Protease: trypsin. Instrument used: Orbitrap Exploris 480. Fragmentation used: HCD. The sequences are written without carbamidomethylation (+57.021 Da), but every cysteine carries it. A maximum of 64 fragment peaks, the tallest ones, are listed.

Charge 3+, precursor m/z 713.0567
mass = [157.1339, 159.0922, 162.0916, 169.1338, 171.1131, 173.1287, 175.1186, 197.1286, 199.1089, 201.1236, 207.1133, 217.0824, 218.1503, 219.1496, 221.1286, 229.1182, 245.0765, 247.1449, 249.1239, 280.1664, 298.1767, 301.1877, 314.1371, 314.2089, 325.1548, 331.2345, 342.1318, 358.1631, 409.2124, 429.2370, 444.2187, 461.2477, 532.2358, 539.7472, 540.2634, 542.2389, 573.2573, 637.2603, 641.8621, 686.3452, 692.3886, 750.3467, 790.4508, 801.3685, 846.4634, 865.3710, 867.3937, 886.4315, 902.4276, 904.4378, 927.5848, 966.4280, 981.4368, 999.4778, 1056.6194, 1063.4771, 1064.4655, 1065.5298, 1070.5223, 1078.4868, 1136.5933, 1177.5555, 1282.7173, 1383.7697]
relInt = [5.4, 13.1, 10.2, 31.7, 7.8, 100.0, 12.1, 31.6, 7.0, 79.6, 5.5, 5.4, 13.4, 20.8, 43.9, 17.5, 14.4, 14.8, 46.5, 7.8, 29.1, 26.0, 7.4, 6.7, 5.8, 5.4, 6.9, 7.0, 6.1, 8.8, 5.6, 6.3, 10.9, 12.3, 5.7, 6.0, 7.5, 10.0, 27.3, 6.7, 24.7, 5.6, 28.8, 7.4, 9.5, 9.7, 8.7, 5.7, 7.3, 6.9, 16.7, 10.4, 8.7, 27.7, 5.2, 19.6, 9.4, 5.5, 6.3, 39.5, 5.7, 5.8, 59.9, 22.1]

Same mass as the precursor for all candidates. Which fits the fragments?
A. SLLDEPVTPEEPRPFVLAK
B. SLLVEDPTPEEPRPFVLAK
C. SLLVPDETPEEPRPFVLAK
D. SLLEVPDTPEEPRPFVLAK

The answer is A.

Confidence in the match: 0.99
Ions assigned: 173.1287 (a2) | 201.1236 (b2) | 218.1503 (y2) | 280.1664 (internal PVT-H2O) | 298.1767 (internal PVT) | 314.2089 (b3) | 331.2345 (y3) | 342.1318 (internal DEP) | 358.1631 (internal LDE) | 429.2370 (b4) | 540.2634 (b5-H2O) | 641.8621 (y11^2+) | 692.3886 (y12^2+) | 790.4508 (y14^2+) | 846.4634 (y15-NH3^2+) | 927.5848 (y8) | 1056.6194 (y9) | 1282.7173 (y11) | 1383.7697 (y12)